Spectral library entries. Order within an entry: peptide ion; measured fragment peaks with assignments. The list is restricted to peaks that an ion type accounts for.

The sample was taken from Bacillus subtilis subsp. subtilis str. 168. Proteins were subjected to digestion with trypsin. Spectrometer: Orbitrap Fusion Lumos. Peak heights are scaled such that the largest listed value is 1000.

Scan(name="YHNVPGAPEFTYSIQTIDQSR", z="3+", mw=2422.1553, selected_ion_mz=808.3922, ions=[(120.081, 163, "immonium F"), (136.076, 296, "immonium Y"), (226.119, 105, "int PGA"), (227.103, 168, "int PE"), (262.151, 140, "y2"), (301.130, 257, "b2"), (390.210, 225, "y3"), (415.173, 263, "b3"), (415.211, 108, "y7-H2O^2"), (424.218, 80, "y7^2"), (452.215, 92, "int PGAPE"), (475.220, 91, "int PEFT"), (486.247, 103, "a4"), (505.237, 617, "y4"), (514.242, 451, "b4"), (556.762, 110, "b10^2"), (598.281, 184, "b11-H2O^2"), (601.296, 81, "y5-NH3"), (607.287, 217, "b11^2"), (618.321, 360, "y5"), (679.813, 203, "b12-H2O^2"), (688.817, 96, "b12^2"), (719.369, 818, "y6"), (723.329, 248, "b13-H2O^2"), (723.830, 271, "b13-H2O^2 iso1"), (732.334, 182, "b13^2"), (739.353, 616, "b7"), (779.870, 158, "b14-H2O^2"), (802.386, 99, "p-H2O^3"), (802.724, 232, "p-NH3^3"), (829.417, 160, "y7-H2O"), (830.403, 197, "y7-NH3"), (842.913, 207, "y14^2"), (847.427, 1000, "y7"), (852.907, 115, "b15^2"), (903.430, 117, "b16^2"), (955.467, 69, "y17^2"), (955.973, 97, "y17^2 iso1"), (959.971, 112, "b17^2"), (960.512, 278, "y8"), (965.448, 243, "b9"), (1029.532, 111, "y9-H2O"), (1030.519, 120, "y9-NH3"), (1047.544, 608, "y9"), (1112.513, 179, "b10"), (1195.555, 125, "b11-H2O"), (1210.606, 306, "y10"), (1213.565, 135, "b11"), (1311.655, 238, "y11"), (1445.651, 143, "b13-H2O")])
How sure: very high, 99%

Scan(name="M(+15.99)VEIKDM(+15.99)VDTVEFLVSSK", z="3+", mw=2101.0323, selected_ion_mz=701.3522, ions=[(219.116, 512, "a2"), (321.177, 227, "y3"), (376.154, 244, "b3"), (420.246, 389, "y4"), (547.248, 222, "b9^2"), (597.774, 265, "b10^2"), (638.300, 553, "b11-H2O^2"), (680.019, 838, "p-CH4SO^3"), (680.398, 501, "y6"), (695.347, 396, "p-H2O^3"), (807.410, 236, "y14^2"), (809.440, 846, "y7"), (928.471, 1000, "y16^2"), (1009.557, 316, "y9"), (1124.582, 447, "y10")])
How sure: very high, 99%